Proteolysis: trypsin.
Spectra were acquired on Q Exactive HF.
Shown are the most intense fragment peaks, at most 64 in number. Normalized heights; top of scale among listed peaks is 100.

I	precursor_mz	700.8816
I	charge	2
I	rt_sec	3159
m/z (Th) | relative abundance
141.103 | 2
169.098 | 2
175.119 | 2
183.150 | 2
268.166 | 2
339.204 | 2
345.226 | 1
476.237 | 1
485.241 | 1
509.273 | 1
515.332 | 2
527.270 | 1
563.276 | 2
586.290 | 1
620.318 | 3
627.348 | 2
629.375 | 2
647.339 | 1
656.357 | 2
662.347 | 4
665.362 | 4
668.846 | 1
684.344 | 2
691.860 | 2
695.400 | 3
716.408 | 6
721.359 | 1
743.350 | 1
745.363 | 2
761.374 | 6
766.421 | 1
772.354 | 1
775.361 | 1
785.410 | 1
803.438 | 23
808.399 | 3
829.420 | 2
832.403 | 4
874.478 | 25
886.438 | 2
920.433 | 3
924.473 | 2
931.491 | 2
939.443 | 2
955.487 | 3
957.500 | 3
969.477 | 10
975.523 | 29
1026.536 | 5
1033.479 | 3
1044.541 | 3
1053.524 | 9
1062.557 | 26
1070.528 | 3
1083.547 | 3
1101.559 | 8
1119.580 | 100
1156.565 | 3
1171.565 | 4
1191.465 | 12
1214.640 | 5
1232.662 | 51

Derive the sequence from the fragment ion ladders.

With a charge of 2+, the precursor at m/z 700.8816 amounts to 1399.749 Da as a neutral molecule.

y ladder as read from the C-terminus, with water plus a proton (19.018) as the base:
y1 175.119: +156.101 = R
y3 345.226: +170.107 = perhaps A + V, or G + L/I (order unknown)
y5 515.332: +170.106 = perhaps A + V, or G + L/I (order unknown)
y6 629.375: +114.043 = N
y7 716.408: +87.033 = S
y8 803.438: +87.030 = S
y9 874.478: +71.040 = A
y10 975.523: +101.045 = T
y11 1062.557: +87.034 = S
y12 1119.580: +57.023 = G
y13 1232.662: +113.082 = L/I
Last y ion to whole peptide (MH+): 168.09 = perhaps A + P (order unknown)

b series, read from the N-terminus, starting from a proton (1.007):
b2 169.098: +168.091 = perhaps A + P (order unknown)
b4 339.204: +170.106 = perhaps A + V, or G + L/I (order unknown)

These steps get as far as [168.091 Da]LGSTASSN[170.106 Da][170.107 Da]R, leaving the gaps open. Any L could be I.

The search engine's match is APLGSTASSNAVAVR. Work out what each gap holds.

168.091: AP, 168.090 by calculation
170.106: AV, 170.106 by calculation
170.107: AV, 170.106 by calculation
Peptide mass: 1399.742 Da (calculated).

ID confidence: very strong
Fragment ions: a2 at 141.103 | b2 at 169.098 | y1 at 175.119 | internal PLG at 268.166 | b4 at 339.204 | y3 at 345.226 | b6-H2O at 509.273 | y5 at 515.332 | y6 at 629.375 | y14-H2O 2+ at 656.357 | y14 2+ at 665.362 | y7 at 716.408 | y8 at 803.438 | y9 at 874.478 | y10 at 975.523 | y11-H2O at 1044.541 | y11 at 1062.557 | y12-H2O at 1101.559 | y12 at 1119.580 | y13 at 1232.662